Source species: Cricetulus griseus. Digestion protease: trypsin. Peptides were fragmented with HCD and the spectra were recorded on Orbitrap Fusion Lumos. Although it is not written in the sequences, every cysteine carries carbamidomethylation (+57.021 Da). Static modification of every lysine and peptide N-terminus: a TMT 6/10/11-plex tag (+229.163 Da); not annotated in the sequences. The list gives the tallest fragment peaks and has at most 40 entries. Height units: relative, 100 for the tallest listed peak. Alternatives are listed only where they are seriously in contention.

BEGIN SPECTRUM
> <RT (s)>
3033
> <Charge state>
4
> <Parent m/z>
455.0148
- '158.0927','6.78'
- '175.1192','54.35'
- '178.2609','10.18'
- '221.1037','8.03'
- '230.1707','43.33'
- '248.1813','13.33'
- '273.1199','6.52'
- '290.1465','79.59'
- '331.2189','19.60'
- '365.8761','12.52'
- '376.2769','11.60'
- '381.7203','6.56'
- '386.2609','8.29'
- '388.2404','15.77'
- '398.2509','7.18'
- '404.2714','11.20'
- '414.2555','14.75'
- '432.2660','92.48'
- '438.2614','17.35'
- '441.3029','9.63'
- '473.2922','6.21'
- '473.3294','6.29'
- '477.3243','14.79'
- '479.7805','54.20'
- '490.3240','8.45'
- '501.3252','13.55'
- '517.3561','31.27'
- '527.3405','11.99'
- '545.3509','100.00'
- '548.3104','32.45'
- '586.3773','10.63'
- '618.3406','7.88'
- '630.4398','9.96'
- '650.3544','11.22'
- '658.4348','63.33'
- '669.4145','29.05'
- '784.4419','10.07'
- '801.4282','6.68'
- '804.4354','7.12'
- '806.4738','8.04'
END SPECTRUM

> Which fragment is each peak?
y1 = 175.1192; y2 = 290.1465; y4^2 = 381.7203; y5^2 = 438.2614; b1 = 331.2189; b2 = 432.2660; b3 = 545.3509; b4 = 658.4348; b5^2 = 398.2509; b10^3 = 548.3104; y1-NH3 = 158.0927; y2-NH3 = 273.1199; b2-H2O = 414.2555; b3-H2O = 527.3405; a2 = 404.2714; a3 = 517.3561; a4 = 630.4398; internal KD = 473.2922; internal LKD = 586.3773; tag ion = 230.1707

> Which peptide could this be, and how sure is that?
TTLLHM[Oxidation]LKDDR (prob. 99%)

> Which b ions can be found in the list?
b1, b2, b3, b4, b5 and b10.

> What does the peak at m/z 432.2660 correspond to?
The identity of the m/z 432.2660 peak is b2: the first 2 residues (TT), charge 1+.

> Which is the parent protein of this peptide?
Small COPII coat GTPase SAR1B (SAR1B, Q9QVY3), residues 39 to 49; the same sequence is also encoded elsewhere (other genes: 2).

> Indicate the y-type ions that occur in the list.
y1, y2, y4 and y5.